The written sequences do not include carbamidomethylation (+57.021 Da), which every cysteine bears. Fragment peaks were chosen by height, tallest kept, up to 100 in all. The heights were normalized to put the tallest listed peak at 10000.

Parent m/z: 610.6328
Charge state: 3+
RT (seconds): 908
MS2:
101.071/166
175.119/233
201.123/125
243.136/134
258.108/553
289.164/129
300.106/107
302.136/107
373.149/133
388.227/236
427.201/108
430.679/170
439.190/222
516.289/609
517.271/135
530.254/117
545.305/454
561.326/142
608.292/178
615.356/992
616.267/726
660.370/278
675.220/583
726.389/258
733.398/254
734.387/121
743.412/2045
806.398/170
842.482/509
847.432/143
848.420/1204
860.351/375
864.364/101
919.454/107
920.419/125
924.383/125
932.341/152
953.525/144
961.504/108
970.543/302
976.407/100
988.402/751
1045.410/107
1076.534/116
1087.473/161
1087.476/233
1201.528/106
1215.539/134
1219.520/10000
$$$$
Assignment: TVHM[Oxidation]MPM[Oxidation]QVQVQVNR (45%); or TVHMM[Oxidation]PM[Oxidation]QVQVQVNR (40%); or TVHM[Oxidation]M[Oxidation]PMQVQVQVNR (10%)
From protein: Mucin-2 (MUC2, Q02817)
Residues: 4662-4676
Protein's organism: Homo sapiens
Precursor neutral mass: 1828.877 Da
What each peak is, assuming the first:
m/z 743.41: y6
m/z 615.36: y5
m/z 988.40: b8
m/z 616.27: b5
m/z 516.29: y4
m/z 842.48: y7
m/z 860.35: b7
m/z 970.54: y8
m/z 726.39: y6-NH3
m/z 388.23: y3
m/z 175.12: y1
m/z 430.68: b7++
m/z 101.07: immonium Q
m/z 1087.47: b9
m/z 953.53: y8-NH3
m/z 1215.54: b10
m/z 289.16: y2
m/z 201.12: b2

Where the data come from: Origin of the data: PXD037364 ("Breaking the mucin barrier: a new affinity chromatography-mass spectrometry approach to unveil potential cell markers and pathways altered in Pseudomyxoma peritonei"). Organisms in this study: Homo sapiens and Trypanosoma cruzi cruzi. Enzyme: trypsin. Instrument | TripleTOF 6600.